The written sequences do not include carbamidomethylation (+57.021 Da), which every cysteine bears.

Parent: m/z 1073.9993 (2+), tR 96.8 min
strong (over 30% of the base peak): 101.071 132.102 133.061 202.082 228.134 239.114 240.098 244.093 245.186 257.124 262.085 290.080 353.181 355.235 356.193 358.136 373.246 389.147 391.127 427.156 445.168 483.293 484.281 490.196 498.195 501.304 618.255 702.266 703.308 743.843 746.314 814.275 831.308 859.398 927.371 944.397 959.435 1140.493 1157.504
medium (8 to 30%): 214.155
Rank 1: DQNSAGEEINVTCEVQQLL [firm, 99%]
Mods: only the fixed ones; Calculated monoisotopic mass: 2145.9848 Da; Error: -0.4 ppm; Share of listed intensity explained: 71%; Bond coverage: 11 of 18; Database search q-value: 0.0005; From protein: ATP synthase subunit beta, chloroplastic (atpB, P06284); Residues the ladder does not order: D1-Q2, A5-E7, N10-V11, T12-V15
Ion assignments: 101.07 Q immonium; 132.10 y(1); 202.08 int. NS; 228.13 int. IN; 244.09 b(2); 245.19 y(2); 257.12 int. QQ; 262.09 int. TC; 290.08 int. CE; 355.24 y(3)-18; 356.19 int. VQQ; 358.14 b(3); 373.25 y(3); 389.15 int. CEV; 391.13 int. TCE; 427.16 b(4)-18; 445.17 b(4); 483.29 y(4)-18; 484.28 y(4)-17; 490.20 int. VTCE; 498.20 b(5)-18; 501.30 y(4); 702.27 b(7); 831.31 b(8); 927.37 b(9)-17; 944.40 b(9); 1157.50 b(11)

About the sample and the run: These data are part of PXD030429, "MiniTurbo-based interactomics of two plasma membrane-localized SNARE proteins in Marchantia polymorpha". Species sampled: Marchantia polymorpha. Digest: trypsin. Instrument: Q Exactive; fragmentation: HCD.